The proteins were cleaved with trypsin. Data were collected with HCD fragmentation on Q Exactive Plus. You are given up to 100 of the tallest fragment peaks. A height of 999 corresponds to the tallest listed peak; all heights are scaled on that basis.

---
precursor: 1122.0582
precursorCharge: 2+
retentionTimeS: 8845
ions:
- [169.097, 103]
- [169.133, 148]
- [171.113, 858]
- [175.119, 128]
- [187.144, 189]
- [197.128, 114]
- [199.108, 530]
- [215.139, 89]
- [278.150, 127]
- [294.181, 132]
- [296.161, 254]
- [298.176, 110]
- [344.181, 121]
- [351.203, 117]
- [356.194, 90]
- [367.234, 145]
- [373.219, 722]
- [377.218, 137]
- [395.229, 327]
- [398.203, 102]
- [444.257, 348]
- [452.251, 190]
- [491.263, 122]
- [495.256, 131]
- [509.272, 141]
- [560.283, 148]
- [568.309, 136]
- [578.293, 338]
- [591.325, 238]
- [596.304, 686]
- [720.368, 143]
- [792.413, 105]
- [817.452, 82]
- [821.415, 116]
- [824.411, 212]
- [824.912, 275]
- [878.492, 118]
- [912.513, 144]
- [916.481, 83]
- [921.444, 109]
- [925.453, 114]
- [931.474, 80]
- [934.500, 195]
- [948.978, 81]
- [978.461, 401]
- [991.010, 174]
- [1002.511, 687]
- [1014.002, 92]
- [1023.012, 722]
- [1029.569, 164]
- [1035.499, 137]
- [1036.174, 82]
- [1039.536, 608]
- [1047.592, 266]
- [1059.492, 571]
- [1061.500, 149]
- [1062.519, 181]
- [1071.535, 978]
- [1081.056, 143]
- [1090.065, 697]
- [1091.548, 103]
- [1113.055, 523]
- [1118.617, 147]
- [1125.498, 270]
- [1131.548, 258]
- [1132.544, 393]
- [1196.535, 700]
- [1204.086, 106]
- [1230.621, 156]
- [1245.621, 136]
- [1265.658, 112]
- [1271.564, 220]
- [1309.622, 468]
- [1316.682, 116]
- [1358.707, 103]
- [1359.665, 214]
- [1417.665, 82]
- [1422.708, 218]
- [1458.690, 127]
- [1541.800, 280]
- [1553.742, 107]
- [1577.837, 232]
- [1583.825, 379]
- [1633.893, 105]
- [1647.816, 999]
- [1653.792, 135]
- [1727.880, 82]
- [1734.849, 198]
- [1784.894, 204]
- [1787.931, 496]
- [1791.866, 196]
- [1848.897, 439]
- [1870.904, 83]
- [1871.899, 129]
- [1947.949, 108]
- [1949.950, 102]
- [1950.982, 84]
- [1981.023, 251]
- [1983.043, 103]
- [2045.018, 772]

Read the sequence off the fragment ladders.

The uncharged mass of the precursor at m/z 1122.0582 (2+) is 2242.102 Da.

y-ion series, C-terminus onward, starting at 19.018 (water plus a proton):
y1 175.119: +156.101 = R
y3 373.219: +198.100 = tentatively P + T, order unknown
y4 444.257: +71.038 = A
y5 591.325: +147.068 = F
y6 720.368: +129.043 = E
y8 921.444: +201.076 = tentatively N + S, order unknown
y9 978.461: +57.017 = G
y10 1125.498: +147.037 = M(+15.99)
y11 1196.535: +71.037 = A
y12 1309.622: +113.087 = L/I
y13 1422.708: +113.086 = L/I
y15 1647.816: +225.108 = tentatively P + Q, order unknown
y16 1734.849: +87.033 = S
y17 1791.866: +57.017 = G
y18 1848.897: +57.031 = G
y19 1947.949: +99.052 = V
y20 2045.018: +97.069 = P
Last y ion to whole peptide (MH+): 198.09 = tentatively P + T, order unknown

Reading the b ions from the N-terminus, with a proton (1.007) as the start:
b2 199.108: +198.101 = tentatively P + T, order unknown
b3 296.161: +97.053 = P
b4 395.229: +99.068 = V
b5 452.251: +57.022 = G
b6 509.272: +57.021 = G
b7 596.304: +87.032 = S
b9 821.415: +225.111 = tentatively P + Q, order unknown
b10 934.500: +113.085 = L/I
b11 1047.592: +113.092 = L/I
b12 1118.617: +71.025 = A
b13 1265.658: +147.041 = M(+15.99)
b? 1870.904: +605.246 = an unassigned stretch
Between the last b ion and the whole peptide (MH+ - H2O): 354.19 = an unassigned stretch

From these steps alone: (198.101 Da)PVGGS(225.111 Da)LLAM(+15.99)G(201.076 Da)EFA(198.100 Da)R. L is written for L/I.

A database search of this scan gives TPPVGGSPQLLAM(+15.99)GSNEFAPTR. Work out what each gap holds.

The gap of 198.101 is TP, calculated 198.100.
The gap of 225.111 is PQ, calculated 225.111.
The gap of 201.076 is SN, calculated 201.075.
The gap of 198.100 is PT, calculated 198.100.
Whole peptide: calculated 2242.105 Da, measured 2242.102.

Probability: 0.99
Peak annotations: 169.097: int(AP), 169.133: int(PV-CO), 171.113: a2, 175.119: y1, 197.128: int(PV), 199.108: b2, 278.150: b3-H2O, 294.181: int(PPV), 296.161: b3, 351.203: int(PPVG), 356.194: y3-NH3, 367.234: a4, 373.219: y3, 377.218: b4-H2O, 395.229: b4, 398.203: int(PVGGS), 444.257: y4, 452.251: b5, 491.263: b6-H2O, 495.256: int(PPVGGS), 509.272: b6, 568.309: a7, 578.293: b7-H2O, 591.325: y5, 596.304: b7, 720.368: y6, 792.413: y15-CH4SO^2, 821.415: b9, 824.411: y15^2, 824.912: y15^2+i, 916.481: b10-H2O, 921.444: y8, 934.500: b10, 978.461: y9, 991.010: y20-CH4SO^2, 1014.002: y20-H2O^2, 1023.012: y20^2, 1029.569: b11-H2O, 1039.536: y21-CH4SO^2, 1047.592: b11, 1061.500: y10-CH4SO, 1071.535: y21^2, 1090.065: p-CH4SO^2, 1113.055: p-H2O^2, 1118.617: b12, 1125.498: y10, 1132.544: y11-CH4SO, 1196.535: y11, 1245.621: y12-CH4SO, 1265.658: b13, 1309.622: y12, 1358.707: y13-CH4SO, 1422.708: y13, 1583.825: y15-CH4SO, 1647.816: y15, 1727.880: y17-CH4SO, 1734.849: y16, 1784.894: y18-CH4SO, 1791.866: y17, 1848.897: y18, 1870.904: b19, 1871.899: b19+i, 1947.949: y19, 1949.950: b20-H2O, 1981.023: y20-CH4SO, 2045.018: y20